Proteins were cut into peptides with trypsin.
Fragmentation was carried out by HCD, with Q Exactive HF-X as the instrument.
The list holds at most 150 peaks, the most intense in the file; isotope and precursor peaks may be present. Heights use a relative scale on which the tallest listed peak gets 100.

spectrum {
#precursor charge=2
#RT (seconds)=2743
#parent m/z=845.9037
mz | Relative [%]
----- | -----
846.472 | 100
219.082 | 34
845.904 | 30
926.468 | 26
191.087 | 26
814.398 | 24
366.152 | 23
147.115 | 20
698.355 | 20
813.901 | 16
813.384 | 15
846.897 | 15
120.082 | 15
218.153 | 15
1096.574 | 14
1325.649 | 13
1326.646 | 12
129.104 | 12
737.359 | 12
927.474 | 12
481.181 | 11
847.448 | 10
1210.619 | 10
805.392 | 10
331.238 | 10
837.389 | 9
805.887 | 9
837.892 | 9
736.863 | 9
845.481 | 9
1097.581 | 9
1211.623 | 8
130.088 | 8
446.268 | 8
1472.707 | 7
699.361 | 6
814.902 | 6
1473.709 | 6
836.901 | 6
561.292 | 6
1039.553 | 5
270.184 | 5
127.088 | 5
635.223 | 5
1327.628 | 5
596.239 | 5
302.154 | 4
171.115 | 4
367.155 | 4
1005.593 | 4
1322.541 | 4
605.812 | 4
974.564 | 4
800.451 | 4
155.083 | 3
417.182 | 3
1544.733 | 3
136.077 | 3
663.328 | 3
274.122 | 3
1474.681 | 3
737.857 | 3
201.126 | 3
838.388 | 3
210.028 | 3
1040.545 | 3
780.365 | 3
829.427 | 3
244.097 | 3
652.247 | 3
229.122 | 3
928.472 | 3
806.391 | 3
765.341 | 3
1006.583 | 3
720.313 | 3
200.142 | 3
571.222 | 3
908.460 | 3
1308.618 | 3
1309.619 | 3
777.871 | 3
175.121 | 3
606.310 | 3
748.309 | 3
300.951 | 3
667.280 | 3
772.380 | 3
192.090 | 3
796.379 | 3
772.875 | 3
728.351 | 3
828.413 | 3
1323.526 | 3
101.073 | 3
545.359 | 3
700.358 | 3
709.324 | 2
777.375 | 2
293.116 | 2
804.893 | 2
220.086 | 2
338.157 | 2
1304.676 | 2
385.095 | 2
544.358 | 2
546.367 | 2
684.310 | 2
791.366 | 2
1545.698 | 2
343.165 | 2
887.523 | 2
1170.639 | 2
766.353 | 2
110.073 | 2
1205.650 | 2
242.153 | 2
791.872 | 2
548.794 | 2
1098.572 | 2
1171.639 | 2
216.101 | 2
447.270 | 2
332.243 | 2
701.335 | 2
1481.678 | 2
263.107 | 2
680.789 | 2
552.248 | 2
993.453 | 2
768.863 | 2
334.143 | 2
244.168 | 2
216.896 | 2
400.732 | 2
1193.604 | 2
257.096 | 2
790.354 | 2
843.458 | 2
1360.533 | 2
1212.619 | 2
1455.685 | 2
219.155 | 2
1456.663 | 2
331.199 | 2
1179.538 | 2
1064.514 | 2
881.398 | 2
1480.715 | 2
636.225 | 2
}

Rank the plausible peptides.
M[Oxidation]AFDNGILDHDDLAK
Confidence: very strong

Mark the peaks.
y1 at 147.12 | y2 at 218.15 | y3 at 331.24 | y4 at 446.27 | y5 at 561.29 | y6 at 698.36 | y7 at 813.38 | y8 at 926.47 | y9 at 1039.55 | y10 at 1096.57 | y10++ at 548.79 | y11 at 1210.62 | y11++ at 605.81 | y12 at 1325.65 | y12++ at 663.33 | y13 at 1472.71 | y13++ at 736.86 | y14++ at 772.38 | b2 at 219.08 | b3 at 366.15 | b4 at 481.18 | b6 at 652.25 | b9 at 993.45 | b12++ at 680.79 | y1-H2O at 129.10 | y1-NH3 at 130.09 | y2-H2O at 200.14 | y2-NH3 at 201.13 | y8-H2O at 908.46 | y11-NH3 at 1193.60 | y12-NH3 at 1308.62 | y13-NH3 at 1455.69 | y13-NH3++ at 728.35 | b2-CH4SO at 155.08 | b3-CH4SO at 302.15 | b4-CH4SO at 417.18 | b6-NH3 at 635.22 | b7-CH4SO at 701.34 | b7-NH3 at 748.31 | a2 at 191.09 | a3 at 338.16 | prec-CH4SO++ at 813.90 | prec-H2O++ at 836.90 | prec-NH3++ at 837.39 | prec++ at 845.90 | int(GI) at 171.12 | int(LD) at 229.12 | int(FD) at 263.11 | int(AFD) at 334.14 | immonium H at 110.07 | immonium F at 120.08 | a2 13C at 192.09 | y2 13C at 219.16 | b2 13C at 220.09 | y3 13C at 332.24 | b3 13C at 367.16 | y4 13C at 447.27 | y11++ 13C at 606.31 | b6-NH3 13C at 636.23 | y6 13C at 699.36 | y6 13C2 at 700.36 | y13++ 13C at 737.36 | y13++ 13C2 at 737.86 | prec-CH4SO++ 13C at 814.40 | prec-CH4SO++ 13C2 at 814.90 | prec-NH3++ 13C at 837.89 | prec-NH3++ 13C2 at 838.39 | y8 13C at 927.47 | y8 13C2 at 928.47 | y10 13C at 1097.58 | y11 13C at 1211.62 | y11 13C2 at 1212.62 | y12-NH3 13C at 1309.62 | y12 13C at 1326.65 | y13 13C at 1473.71